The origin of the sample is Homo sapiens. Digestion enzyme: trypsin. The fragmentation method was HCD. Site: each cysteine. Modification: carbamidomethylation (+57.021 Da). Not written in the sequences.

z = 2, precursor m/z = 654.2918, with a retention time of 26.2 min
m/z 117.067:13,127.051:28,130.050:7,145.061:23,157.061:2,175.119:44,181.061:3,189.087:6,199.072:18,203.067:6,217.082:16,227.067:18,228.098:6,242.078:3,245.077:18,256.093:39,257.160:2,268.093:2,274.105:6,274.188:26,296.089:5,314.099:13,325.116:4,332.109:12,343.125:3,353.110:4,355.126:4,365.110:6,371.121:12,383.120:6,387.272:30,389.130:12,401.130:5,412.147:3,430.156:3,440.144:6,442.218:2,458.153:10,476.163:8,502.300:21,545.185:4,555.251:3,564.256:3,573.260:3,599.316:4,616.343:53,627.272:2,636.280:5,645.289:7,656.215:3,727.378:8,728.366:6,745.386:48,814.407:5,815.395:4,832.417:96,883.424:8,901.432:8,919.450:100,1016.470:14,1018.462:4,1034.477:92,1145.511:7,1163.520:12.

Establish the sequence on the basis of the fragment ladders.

Charge 2+ and m/z 654.2918 put the neutral mass of the precursor at 1306.569 Da.

y ladder, read from the C-terminal end, beginning with water plus a proton (19.018):
y1 175.119: +156.101 = R
y2 274.188: +99.069 = V
y3 387.272: +113.084 = L/I
y4 502.300: +115.028 = D
y5 616.343: +114.043 = N
y6 745.386: +129.043 = E
y7 832.417: +87.031 = S
y8 919.450: +87.033 = S
y9 1034.477: +115.027 = D
y10 1163.520: +129.043 = maybe E
End of the y ladder to MH+: 144.06 = perhaps G + S (order unknown)

From a start of one proton (1.007), the b ions read from the N-terminal end:
b2 145.061: +144.054 = perhaps G + S (order unknown)
b3 274.105: +129.044 = maybe E
b4 389.130: +115.025 = D
b5 476.163: +87.033 = S

What the steps support is <144.054><129.044>DSSENDLVR; they leave the rest open. L is written for L/I.

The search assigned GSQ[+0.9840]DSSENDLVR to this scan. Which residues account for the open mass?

- GS: calculated 144.053, observed 144.054
- Q[+0.9840]: calculated 129.043, observed 129.044
The whole peptide comes to 1306.564 Da, against 1306.569 measured.

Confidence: high
Interpreted peaks:
- a2, 117.067
- b2-H2O, 127.051
- b2, 145.061
- y1, 175.119
- int(SQ[+0.9840]-CO), 189.087
- int(SQ[+0.9840]-H2O), 199.072
- int(DS), 203.067
- int(SQ[+0.9840]), 217.082
- int(Q[+0.9840]D), 245.077
- b3-H2O, 256.093
- y2-NH3, 257.160
- b3, 274.105
- y2, 274.188
- int(SQ[+0.9840]D-H2O), 314.099
- int(SQ[+0.9840]D), 332.109
- b4-H2O, 371.121
- y3, 387.272
- b4, 389.130
- b5-H2O, 458.153
- b5, 476.163
- y4, 502.300
- b6-H2O, 545.185
- y10-H2O²⁺, 573.260
- y5-NH3, 599.316
- y5, 616.343
- p-H2O²⁺, 645.289
- y6-H2O, 727.378
- y6-NH3, 728.366
- y6, 745.386
- y7-H2O, 814.407
- y7-NH3, 815.395
- y7, 832.417
- y8-H2O, 901.432
- y8, 919.450
- y9-H2O, 1016.470
- y9, 1034.477
- y10-H2O, 1145.511
- y10, 1163.520